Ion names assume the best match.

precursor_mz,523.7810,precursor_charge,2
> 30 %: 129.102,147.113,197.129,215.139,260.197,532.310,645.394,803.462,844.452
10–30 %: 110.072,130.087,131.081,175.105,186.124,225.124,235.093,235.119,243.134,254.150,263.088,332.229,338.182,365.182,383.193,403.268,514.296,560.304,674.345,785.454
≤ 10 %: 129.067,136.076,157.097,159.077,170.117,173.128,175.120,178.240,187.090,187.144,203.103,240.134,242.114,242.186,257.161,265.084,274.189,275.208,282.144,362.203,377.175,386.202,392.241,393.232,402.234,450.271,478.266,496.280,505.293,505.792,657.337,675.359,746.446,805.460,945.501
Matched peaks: 129.102 y1-H2O; 130.087 y1-NH3; 147.113 y1; 203.103 b2; 242.114 b3-H2O; 362.203 y3; 560.304 y5; 674.345 y6; 844.452 y8; 945.501 y9
Ranked matches:
1. TTGLNPTTNK (90%)
Precursor mass error: +6.7 ppm
Bond coverage: 6 of 9
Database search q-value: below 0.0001
Neutral mass: 1045.547 Da
Order not fixed by the main ion series: G3-L4, P6-T7, T8-N9
Likely interfering peptide: EIGTLEAGKK, 2+, precursor 523.30. Ions: 243.134 b2; 275.208 y2; 332.229 y3; 403.268 y4; 532.310 y5; 645.394 y6; 746.446 y7; 803.462 y8

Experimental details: Sample origin: Moorella thermoacetica ATCC 39073. Enzyme: trypsin. The instrument in this experiment was Orbitrap Fusion Lumos; ions were fragmented by HCD.